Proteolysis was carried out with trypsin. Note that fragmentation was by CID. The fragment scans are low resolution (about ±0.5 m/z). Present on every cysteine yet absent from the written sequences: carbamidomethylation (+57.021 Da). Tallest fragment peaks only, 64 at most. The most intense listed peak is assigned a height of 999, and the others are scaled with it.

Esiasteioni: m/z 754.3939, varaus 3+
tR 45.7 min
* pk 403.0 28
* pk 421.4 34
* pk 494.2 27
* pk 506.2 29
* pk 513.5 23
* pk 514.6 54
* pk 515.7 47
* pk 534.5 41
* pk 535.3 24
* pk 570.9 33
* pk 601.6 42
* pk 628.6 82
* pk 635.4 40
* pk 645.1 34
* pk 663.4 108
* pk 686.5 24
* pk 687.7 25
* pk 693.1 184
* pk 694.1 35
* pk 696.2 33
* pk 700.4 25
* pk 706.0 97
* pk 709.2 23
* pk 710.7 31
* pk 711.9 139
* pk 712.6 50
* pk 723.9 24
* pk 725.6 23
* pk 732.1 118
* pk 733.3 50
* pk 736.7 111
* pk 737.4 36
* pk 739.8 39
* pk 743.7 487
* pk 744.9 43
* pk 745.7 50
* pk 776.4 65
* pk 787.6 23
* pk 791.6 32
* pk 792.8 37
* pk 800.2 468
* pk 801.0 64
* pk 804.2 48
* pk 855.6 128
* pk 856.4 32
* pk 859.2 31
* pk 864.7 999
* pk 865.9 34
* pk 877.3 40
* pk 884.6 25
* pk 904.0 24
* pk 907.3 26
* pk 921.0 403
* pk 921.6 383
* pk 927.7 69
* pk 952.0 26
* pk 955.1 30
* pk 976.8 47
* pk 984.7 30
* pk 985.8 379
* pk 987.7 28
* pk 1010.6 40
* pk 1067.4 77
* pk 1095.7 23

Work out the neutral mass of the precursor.
2260.160 Da, which is the difference m/z − 1.00728 multiplied by 3.

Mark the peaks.
y4 = 513.5, y11²⁺ = 628.6, y12²⁺ = 693.1, y13²⁺ = 743.7, y14²⁺ = 800.2, y15²⁺ = 864.7, y16²⁺ = 921.0, y17²⁺ = 985.8, y18³⁺ = 711.9, y19²⁺ = 1095.7, b4 = 421.4, b6 = 663.4, b7 = 776.4, y15-H2O²⁺ = 855.6

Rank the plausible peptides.
AGYELEITEDNAPITMRPLK (high)

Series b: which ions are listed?
b4, b6 and b7.

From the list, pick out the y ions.
y4, y11, y12, y13, y14, y15, y16, y17, y18 and y19.

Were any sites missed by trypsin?
Zero.

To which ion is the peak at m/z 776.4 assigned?
The ion observed at m/z 776.4 is b7. It represents the first 7 residues (AGYELEI), charge 1+.